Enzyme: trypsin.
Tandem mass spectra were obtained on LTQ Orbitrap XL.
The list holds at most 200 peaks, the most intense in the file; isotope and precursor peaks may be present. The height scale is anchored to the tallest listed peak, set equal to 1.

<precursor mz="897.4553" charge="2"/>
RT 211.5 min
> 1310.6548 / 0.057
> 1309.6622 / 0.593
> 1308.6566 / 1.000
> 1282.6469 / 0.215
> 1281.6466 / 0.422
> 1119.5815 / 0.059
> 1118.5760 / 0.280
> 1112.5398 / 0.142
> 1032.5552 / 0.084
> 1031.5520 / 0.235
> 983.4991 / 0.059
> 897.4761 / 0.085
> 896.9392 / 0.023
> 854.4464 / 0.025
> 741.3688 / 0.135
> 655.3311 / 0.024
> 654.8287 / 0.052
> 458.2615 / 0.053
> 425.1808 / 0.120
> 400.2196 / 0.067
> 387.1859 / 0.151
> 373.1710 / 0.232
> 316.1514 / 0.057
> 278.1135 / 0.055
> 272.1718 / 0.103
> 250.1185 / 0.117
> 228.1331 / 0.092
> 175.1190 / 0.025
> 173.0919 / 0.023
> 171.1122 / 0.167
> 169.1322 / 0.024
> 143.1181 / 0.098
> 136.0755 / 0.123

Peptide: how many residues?
It contains 16 residues.

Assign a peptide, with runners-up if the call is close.
1. AVSDLPVEEISFNFAR (99%)

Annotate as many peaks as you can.
143.1181 is a2, 171.1122 is b2, 175.1190 is y1, 316.1514 is int(SDL), 373.1710 is b4, 654.8287 is y11++, 655.3311 is int(PVEEIS), 741.3688 is y6, 854.4464 is y7, 983.4991 is y8, 1112.5398 is y9, 1308.6566 is y11, 1309.6622 is y11 isotope, 1310.6548 is y11 2nd isotope